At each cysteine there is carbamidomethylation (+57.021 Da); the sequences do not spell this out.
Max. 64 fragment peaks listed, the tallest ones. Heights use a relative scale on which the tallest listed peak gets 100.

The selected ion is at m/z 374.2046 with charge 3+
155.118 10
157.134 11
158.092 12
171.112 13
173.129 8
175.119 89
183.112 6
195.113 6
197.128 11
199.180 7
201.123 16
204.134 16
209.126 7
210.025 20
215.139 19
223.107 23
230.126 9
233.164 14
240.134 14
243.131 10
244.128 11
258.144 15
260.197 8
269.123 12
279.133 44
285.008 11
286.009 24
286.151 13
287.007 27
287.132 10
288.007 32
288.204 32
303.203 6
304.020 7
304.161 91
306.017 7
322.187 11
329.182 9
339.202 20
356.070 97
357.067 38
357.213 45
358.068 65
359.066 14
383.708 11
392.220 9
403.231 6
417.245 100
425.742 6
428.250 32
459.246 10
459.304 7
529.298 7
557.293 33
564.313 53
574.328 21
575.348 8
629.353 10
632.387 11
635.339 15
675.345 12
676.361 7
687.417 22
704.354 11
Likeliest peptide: KEVAEFIER
P(correct): 90%
Other contenders: nothing close
Theoretical neutral mass: 1119.5924 Da
Precursor mass error: -0.4 ppm
Share of listed intensity explained: 43%
Cleavages seen: 7 of 8
Annotation: 175.119 [y1], 304.161 [y2], 417.245 [y3], 209.126 [y3^2], 564.313 [y4], 258.144 [b2], 357.213 [b3], 428.250 [b4], 557.293 [b5], 704.354 [b6], 158.092 [y1-NH3], 286.151 [y2-H2O], 287.132 [y2-NH3], 675.345 [y5-H2O], 240.134 [b2-H2O], 339.202 [b3-H2O], 529.298 [a5], 676.361 [a6], 171.112 [int(VA)]

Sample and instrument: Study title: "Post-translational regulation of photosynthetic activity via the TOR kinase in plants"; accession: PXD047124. Organism: Nicotiana benthamiana. Sample details: material: leaf; treatment: biotin labelling; time: 30 min; extract: streptavidin enrichment of biotinylated proteins. Peptides were produced with trypsin as the protease. Acquisition details: instrument Q Exactive, fragmentation HCD.